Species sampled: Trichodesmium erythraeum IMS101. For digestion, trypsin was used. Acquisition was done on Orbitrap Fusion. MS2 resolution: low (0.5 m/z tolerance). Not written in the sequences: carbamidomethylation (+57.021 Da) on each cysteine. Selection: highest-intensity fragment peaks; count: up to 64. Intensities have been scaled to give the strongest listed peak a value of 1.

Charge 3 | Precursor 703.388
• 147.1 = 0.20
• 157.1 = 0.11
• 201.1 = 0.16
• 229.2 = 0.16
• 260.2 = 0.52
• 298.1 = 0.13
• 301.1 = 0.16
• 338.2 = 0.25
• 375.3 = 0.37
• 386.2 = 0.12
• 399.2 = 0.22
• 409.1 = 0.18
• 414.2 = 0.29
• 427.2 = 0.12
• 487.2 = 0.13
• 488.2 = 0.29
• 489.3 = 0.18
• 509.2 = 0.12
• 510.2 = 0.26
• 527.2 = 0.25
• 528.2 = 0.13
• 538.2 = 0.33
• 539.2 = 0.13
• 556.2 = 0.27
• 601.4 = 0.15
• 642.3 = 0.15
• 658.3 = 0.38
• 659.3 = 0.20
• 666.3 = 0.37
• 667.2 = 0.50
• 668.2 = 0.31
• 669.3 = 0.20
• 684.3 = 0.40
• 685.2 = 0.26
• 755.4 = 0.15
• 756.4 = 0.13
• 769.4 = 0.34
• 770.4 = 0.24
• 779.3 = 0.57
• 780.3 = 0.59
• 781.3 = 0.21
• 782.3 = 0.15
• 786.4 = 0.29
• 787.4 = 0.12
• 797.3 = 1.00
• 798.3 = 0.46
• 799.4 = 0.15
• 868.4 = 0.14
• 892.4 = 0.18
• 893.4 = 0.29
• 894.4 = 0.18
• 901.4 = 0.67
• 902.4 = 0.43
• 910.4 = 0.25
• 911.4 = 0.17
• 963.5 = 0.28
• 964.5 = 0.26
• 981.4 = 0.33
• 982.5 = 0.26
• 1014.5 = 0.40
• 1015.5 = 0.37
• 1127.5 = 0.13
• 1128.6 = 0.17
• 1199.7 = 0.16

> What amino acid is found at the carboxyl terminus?
K = lysine.

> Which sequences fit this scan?
* QPEAEEIIAILDQGIIDIK (0.99)

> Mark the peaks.
y1 at 147.1, y2 at 260.2, y3 at 375.3, b4-NH3 at 409.1, y4 at 488.2, a5 at 527.2, b5-NH3 at 538.2, b5-NH3 M+1 at 539.2, y5 at 601.4, y6 at 658.3, y6 M+1 at 659.3, b6-H2O at 666.3, b6-NH3 at 667.2, b6 at 684.3, y7-NH3 or a7 at 769.4, b7-H2O at 779.3, b7-NH3 at 780.3, b7-NH3 M+1 at 781.3, y7 at 786.4, y7 M+1 at 787.4, b7 at 797.3, b7 M+1 at 798.3, b8-H2O at 892.4, b8-NH3 at 893.4, b8-NH3 M+1 at 894.4, y8 at 901.4, y8 M+1 at 902.4, b8 at 910.4, b8 M+1 at 911.4, b9-H2O at 963.5, b9 or b18++ at 981.4, y9 at 1014.5, y10 at 1127.5

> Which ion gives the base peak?
You are looking at b7 at m/z 797.3, which corresponds to the first 7 residues (QPEAEEI), charge 1+.

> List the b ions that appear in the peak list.
b6, b7 and b8.

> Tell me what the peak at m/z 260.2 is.
That peak, m/z 260.2, is y2: the last 2 residues (IK), charge 1+.